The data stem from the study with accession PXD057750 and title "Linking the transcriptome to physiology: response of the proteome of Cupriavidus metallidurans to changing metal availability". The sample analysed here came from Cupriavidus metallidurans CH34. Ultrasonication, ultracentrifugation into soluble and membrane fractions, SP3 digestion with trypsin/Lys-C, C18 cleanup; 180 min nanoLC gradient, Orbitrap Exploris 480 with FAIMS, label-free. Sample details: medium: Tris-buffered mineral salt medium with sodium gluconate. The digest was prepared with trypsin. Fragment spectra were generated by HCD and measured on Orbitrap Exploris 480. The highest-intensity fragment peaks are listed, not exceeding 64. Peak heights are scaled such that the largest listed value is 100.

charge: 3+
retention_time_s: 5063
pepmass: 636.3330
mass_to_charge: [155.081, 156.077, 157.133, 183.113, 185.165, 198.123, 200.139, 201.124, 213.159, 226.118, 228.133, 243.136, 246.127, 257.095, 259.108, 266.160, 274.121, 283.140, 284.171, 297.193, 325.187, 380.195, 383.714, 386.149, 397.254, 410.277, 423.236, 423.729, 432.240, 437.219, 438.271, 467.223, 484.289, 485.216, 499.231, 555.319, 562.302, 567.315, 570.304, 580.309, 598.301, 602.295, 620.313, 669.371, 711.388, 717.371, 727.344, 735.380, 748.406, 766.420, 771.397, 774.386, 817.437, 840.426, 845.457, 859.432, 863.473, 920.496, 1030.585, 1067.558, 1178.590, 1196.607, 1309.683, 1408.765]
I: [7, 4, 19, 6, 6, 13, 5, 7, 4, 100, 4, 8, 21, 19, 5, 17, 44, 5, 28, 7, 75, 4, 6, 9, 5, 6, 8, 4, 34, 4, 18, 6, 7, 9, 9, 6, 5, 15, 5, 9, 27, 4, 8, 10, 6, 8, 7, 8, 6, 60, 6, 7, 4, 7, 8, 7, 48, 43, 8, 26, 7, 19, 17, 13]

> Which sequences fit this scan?
- IC[Carbamidomethyl]PQVIEFGPPNASIHK [99%]

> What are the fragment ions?
155.081	internal GP
183.113	internal SI-H2O
185.165	internal VI-CO
198.123	internal PQ-CO
200.139	internal QV-CO
201.124	internal SI
213.159	internal VI
226.118	internal PQ
228.133	internal QV
243.136	internal IE
246.127	a2
266.160	y2-H2O
274.121	b2
283.140	internal PNA
284.171	y2
325.187	internal PQV
380.195	internal PPNA
383.714	y7²⁺
386.149	internal C[Carbamidomethyl]PQ
397.254	y3
423.236	y8-H2O²⁺
423.729	y8-NH3²⁺
432.240	y8²⁺
438.271	internal PQVI
467.223	internal PPNAS
484.289	y4
485.216	internal C[Carbamidomethyl]PQV
499.231	b4
555.319	y5
567.315	internal PQVIE
570.304	a5
580.309	internal PPNASI
598.301	b5
620.313	internal PNASIH
669.371	y6
711.388	b6
748.406	y7-H2O
766.420	y7
817.437	y15²⁺
840.426	b7
845.457	y8-H2O
863.473	y8
920.496	y9
1067.558	y10
1178.590	y11-H2O
1196.607	y11
1309.683	y12
1408.765	y13

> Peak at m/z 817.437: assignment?
The ion at m/z 817.437 is y15²⁺, corresponding to the last 15 residues (PQVIEFGPPNASIHK), charge 2+.